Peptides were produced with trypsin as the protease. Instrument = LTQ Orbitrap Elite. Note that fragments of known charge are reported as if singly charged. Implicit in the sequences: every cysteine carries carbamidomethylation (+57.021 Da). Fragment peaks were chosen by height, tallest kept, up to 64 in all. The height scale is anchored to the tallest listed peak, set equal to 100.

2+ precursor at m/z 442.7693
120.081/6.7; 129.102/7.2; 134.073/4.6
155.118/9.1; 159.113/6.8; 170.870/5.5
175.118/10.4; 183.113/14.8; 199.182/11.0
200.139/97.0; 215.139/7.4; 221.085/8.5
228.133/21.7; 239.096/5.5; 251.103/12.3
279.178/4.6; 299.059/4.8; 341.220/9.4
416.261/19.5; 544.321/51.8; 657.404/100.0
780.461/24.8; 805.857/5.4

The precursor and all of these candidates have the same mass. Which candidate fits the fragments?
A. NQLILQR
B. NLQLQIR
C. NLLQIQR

Option C. Tally of matched b and y ions: 2 for A, 4 for B and 6 for C.

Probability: 0.90
Interpreted peaks: 657.404 = y5 | 200.139 = a2 | 544.321 = y4 | 228.133 = b2 | 416.261 = y3 | 175.118 = y1 | 341.220 = b3